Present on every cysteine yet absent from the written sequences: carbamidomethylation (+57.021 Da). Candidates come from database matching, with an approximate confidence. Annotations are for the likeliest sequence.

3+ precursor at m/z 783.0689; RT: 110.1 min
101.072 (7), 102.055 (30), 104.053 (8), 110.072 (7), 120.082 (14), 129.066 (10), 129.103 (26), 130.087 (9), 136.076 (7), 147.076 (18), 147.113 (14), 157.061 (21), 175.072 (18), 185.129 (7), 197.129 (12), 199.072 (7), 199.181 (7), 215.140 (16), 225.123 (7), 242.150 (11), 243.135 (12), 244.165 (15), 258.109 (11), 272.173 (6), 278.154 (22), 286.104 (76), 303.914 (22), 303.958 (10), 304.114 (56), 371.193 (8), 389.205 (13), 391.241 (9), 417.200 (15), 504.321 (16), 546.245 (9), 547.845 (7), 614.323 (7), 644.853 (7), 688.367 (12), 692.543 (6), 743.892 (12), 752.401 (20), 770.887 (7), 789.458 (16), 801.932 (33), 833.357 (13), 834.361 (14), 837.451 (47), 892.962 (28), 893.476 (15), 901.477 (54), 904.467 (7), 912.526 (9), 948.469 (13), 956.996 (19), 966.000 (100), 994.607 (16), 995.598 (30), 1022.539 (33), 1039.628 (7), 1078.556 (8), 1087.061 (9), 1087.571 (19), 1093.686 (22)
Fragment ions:
  147.11 y1
  278.15 y2
  391.24 y3
  504.32 y4
  789.46 y7
  644.85 y11++
  688.37 y12++
  752.40 y13++
  801.93 y14++
  837.45 y15++
  901.48 y16++
  966.00 y17++
  1022.54 y18++
  1087.06 y19++
  175.07 b2
  304.11 b3
  417.20 b4
  546.25 b5
  129.10 y1-H2O
  130.09 y1-NH3
  743.89 y13-NH3++
  892.96 y16-NH3++
  957.00 y17-H2O++
  1078.56 y19-NH3++
  157.06 b2-H2O
  286.10 b3-H2O
  147.08 a2
  389.21 a4
  215.14 internal EI-CO
  225.12 internal EI-H2O
  243.14 internal EI
  258.11 internal EQ
  371.19 internal IEQ
  101.07 Imm-Q
  102.06 Imm-E
  104.05 Imm-M
  1087.57 y19++ iso1
Peptide: SSEIEQAVQSLDRN(+0.98)GIDLLMK
Assignment confidence: strong
Runners-up: -
Molecular formula: C98H167N27O37S
Theoretical neutral mass: 2346.1737 Da
Matched intensity: 73%
Bonds covered: 14 of 20
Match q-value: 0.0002
Protein match: Actin-related protein 2/3 complex subunit 5-like protein (Arpc5l, Q9D898)
Position in protein: 90-110
Species: Mus musculus
Order not fixed by the main ion series: L11-N14, G15-D17

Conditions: Organism of origin: Mus musculus. Experimental condition: genotype: wild type; health: healthy. The digestion used trypsin. Precursors were fragmented using HCD; instrument: Q Exactive HF-X.